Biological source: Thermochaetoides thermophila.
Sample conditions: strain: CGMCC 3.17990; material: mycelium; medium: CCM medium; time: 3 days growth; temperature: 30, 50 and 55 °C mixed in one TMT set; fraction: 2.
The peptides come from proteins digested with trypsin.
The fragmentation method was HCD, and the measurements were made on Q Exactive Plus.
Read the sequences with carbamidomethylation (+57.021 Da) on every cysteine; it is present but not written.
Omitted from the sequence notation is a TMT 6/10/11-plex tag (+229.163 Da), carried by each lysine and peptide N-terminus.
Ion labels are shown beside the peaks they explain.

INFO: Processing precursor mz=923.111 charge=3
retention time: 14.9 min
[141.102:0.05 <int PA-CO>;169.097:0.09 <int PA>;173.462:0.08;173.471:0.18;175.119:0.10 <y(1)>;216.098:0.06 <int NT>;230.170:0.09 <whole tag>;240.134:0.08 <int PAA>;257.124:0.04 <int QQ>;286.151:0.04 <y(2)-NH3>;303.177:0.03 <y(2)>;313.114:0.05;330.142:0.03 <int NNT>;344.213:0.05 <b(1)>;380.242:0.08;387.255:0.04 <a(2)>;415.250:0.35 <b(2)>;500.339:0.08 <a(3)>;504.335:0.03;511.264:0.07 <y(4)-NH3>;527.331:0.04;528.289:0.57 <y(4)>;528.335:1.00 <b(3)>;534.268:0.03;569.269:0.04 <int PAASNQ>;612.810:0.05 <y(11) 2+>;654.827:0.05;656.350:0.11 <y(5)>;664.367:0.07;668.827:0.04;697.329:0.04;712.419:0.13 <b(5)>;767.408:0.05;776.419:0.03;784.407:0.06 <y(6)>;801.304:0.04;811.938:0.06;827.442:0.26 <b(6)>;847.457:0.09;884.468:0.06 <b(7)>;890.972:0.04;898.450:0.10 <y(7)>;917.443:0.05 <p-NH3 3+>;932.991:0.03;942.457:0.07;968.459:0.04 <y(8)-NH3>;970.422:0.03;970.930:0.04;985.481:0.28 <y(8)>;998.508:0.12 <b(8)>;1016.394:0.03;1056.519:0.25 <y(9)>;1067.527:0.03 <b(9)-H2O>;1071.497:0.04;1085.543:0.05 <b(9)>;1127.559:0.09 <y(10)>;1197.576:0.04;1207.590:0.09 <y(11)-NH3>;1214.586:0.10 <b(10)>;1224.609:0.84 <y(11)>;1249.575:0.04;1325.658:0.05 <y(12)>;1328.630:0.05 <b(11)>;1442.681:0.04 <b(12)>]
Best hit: NALPSN(deam)GNSENNTPAASNQQPQQR (high, 99%)
Modified residues: deamidation on N6 | Elemental formula: C108[13C]4H180N37[15N]O44 | Cleavages seen: 21 of 23 | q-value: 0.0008 | Protein: FHA domain-containing protein (CTHT_0026770, G0S6M8) | Protein positions: 433-456 | Measured neutral mass: 2766.311 Da